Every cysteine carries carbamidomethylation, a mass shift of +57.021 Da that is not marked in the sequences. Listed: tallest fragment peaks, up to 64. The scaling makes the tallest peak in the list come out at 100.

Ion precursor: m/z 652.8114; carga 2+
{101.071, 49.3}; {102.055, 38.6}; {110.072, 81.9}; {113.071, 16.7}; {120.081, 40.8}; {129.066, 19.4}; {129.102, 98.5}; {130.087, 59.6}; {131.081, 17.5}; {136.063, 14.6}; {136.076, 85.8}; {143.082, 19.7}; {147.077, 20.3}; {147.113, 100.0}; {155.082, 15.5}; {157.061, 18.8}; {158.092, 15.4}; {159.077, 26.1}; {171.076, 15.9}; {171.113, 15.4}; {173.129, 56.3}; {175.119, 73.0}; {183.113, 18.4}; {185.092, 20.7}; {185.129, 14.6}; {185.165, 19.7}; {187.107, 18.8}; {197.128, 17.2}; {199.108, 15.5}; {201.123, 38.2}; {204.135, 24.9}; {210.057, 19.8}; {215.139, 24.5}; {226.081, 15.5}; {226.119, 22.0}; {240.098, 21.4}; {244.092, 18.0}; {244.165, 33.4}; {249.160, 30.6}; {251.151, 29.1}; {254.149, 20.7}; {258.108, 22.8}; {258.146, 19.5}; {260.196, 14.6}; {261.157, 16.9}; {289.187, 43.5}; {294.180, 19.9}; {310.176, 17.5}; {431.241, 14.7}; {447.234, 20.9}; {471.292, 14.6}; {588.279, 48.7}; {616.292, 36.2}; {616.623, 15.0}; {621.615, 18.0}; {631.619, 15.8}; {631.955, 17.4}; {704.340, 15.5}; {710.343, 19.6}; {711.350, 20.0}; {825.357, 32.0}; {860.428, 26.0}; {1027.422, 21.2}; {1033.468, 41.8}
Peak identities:
y1 +K 147.113
y2 +Y 310.176
y3 +H 447.234
y5 +EQ 704.340
y8 +DDV 1033.468
b2 +AS 159.077
y1-H2O 129.102
y1-NH3 130.087
b3-H2O 254.149
a2 131.081
a3 244.165
imm(Q) 101.071
imm(E) 102.055
imm(H) 110.072
imm(Y) 136.076
Peptide call: ASIDDVEQHYK
Chance of being right: 99%
Alternative assignments: n/a
PTMs: none
Elemental formula: C56H85N15O21
Theoretical neutral mass: 1303.6044 Da
Mass error: +2.9 ppm
Share of listed intensity explained: 38%
Bond coverage: 6 of 10
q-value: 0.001
From protein: Ubiquitin carboxyl-terminal hydrolase (usp-33, Q93875)
Position in protein: 624-634
Organism: Caenorhabditis elegans
Order taken from the database: A1-S2, D4-V6, E7-Q8

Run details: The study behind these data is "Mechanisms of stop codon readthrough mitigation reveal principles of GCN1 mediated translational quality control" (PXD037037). Species in the dataset: Caenorhabditis elegans and Homo sapiens. The enzyme used for digestion was trypsin. Which instrument and fragmentation? Q Exactive HF and HCD.